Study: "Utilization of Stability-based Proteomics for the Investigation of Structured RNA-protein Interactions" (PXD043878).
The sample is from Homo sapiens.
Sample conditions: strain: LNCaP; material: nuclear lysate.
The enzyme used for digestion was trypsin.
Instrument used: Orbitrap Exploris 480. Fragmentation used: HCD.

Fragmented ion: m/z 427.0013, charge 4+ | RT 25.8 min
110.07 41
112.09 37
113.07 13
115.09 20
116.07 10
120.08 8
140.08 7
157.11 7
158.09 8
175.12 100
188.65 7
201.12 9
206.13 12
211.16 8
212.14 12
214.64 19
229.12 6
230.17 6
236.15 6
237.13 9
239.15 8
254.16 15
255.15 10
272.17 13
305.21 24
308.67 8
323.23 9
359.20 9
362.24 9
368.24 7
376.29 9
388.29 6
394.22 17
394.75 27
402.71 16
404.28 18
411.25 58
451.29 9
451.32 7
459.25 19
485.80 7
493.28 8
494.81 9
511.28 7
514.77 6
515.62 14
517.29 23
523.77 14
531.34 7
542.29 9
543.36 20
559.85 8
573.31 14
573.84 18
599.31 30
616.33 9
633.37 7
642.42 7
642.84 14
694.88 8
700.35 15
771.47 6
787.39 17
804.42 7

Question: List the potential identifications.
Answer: {"(tmtpro)-VRVELSTGMPRR": "99%"}

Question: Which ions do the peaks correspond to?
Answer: 112.09 [immonium R-NH3]; 157.11 [y1-H2O]; 158.09 [y1-NH3]; 175.12 [y1]; 201.12 [internal LS]; 206.13 [y3-NH3++]; 214.64 [y3++]; 229.12 [internal VE]; 254.16 [internal PR]; 305.21 [tag ion]; 308.67 [y5++]; 359.20 [y6++]; 376.29 [a1]; 394.75 [b4++]; 402.71 [y7++]; 404.28 [b1]; 411.25 [y3-NH3]; 451.29 [b5++]; 459.25 [y8++]; 485.80 [b6-H2O++]; 494.81 [b6++]; 514.77 [y9-H2O++]; 523.77 [y9++]; 542.29 [y4-NH3]; 543.36 [b2-NH3]; 573.31 [y10++]; 573.84 [b8++]; 599.31 [y5-NH3]; 616.33 [y5]; 642.42 [b3-NH3]; 642.84 [y11-NH3++]; 700.35 [y6-NH3]; 771.47 [b4-NH3]; 787.39 [y7-NH3]; 804.42 [y7]

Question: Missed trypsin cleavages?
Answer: 2 altogether: after R2 and R11.

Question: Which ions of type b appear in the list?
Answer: b1, b4, b5, b6 and b8.

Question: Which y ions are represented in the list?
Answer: y1, y3, y5, y6, y7, y8, y9 and y10.

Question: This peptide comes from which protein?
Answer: Serine/arginine-rich splicing factor 7 (SRSF7, Q16629), residues 77 to 88.